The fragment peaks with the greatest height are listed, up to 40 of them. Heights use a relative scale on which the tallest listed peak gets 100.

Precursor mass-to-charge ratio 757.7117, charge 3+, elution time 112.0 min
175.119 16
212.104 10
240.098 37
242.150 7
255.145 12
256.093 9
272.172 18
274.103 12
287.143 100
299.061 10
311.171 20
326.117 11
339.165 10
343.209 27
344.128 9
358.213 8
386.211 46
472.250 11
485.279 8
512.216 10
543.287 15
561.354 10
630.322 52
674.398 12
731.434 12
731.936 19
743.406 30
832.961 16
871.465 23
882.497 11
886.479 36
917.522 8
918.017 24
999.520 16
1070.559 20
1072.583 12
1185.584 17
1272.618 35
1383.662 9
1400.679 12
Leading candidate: (+42.01)-MLVVGSELQSDAQQLSAEAPR
Confidence in the match: 99%
Alternative assignments: none in contention
Mods: acetylation on the N-terminus | Chemical formula: C95H159N27O35S | Monoisotopic mass: 2270.1213 Da | Share of listed intensity explained: 63% | Source protein: Thymidylate synthase (Tyms, P07607) | Order not fixed by the main ion series: M1-L2, G5-L8
What each peak is: 287.143 = b2, 630.322 = y6, 386.211 = b3, 1272.618 = b12, 743.406 = y7, 343.209 = y3, 871.465 = b8, 1070.559 = y10, 272.172 = y2, 1185.584 = y11, 175.119 = y1, 999.520 = b9, 543.287 = y5, 255.145 = y2-17, 1400.679 = b13, 274.103 = int GSE, 472.250 = y4, 256.093 = int GSE-18, 485.279 = b4, 358.213 = a3, 242.150 = int LQ

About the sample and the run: Species sampled: Mus musculus. Conditions of this sample: strain: C57BL/6; material: primary cortical neurons (embryonic, 7 days in vitro); medium: neurobasal medium with B27; extract: N-terminal peptide enrichment (TAILS); fraction: fraction 2. Cleaved with trypsin. Acquisition details: instrument LTQ Orbitrap, fragmentation HCD.